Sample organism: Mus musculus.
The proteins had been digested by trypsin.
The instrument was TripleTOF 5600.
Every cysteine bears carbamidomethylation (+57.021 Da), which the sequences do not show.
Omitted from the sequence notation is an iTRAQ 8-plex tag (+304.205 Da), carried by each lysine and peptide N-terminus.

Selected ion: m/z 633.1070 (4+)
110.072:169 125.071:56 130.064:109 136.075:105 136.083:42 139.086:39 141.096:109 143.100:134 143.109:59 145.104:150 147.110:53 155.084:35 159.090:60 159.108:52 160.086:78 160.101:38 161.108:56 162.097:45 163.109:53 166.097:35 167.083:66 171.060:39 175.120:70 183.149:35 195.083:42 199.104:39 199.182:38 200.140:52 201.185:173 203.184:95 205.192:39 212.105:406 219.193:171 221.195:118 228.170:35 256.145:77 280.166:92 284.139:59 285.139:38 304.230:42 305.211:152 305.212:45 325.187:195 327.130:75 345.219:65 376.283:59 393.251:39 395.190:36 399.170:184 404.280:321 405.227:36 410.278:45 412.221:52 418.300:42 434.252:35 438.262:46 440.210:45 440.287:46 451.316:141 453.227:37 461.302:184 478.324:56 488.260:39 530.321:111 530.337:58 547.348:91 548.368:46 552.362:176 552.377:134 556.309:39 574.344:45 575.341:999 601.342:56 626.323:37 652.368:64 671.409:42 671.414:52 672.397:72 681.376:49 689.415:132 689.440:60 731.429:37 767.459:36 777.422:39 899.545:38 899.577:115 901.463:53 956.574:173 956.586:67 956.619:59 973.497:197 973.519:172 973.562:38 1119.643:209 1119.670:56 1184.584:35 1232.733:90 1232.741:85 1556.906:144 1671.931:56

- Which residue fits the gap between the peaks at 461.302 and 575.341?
  The match is asparagine (N): gap 114.039, residue mass 114.043.

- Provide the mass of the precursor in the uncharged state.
  2528.399 Da, obtained as 4 × (m/z − 1.00728).

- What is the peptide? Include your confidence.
  #1 VGNPWDPNILYGPLHTK | 99%

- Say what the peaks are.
  b3: 575.341
b1: 404.280
y7: 1119.643
b6: 973.497
internal-PNI: 325.187
b2: 461.302
y2: 552.362
Imm-H: 110.072
y11: 1556.906
y1: 451.316
y3: 689.415
y5: 899.577
Imm-Y: 136.075
a3: 547.348
y8: 1232.733
internal-DPN: 327.130
b4: 672.397
y6: 956.586
y3²⁺: 345.219
y14³⁺: 652.368
Imm-W: 159.090
a1: 376.283
y12: 1671.931
y3-H2O: 671.414
tag ion: 305.212
internal-DPNI: 440.210
y4-NH3²⁺: 393.251
internal-GPLH: 405.227
b8: 1184.584

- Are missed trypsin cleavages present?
  There are none.

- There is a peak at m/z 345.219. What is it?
  m/z 345.219 represents y3²⁺, namely the last 3 residues (HTK), charge 2+.

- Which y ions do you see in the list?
  y1, y2, y3, y5, y6, y7, y8, y11, y12 and y14.

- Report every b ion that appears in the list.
  b1, b2, b3, b4, b6 and b8.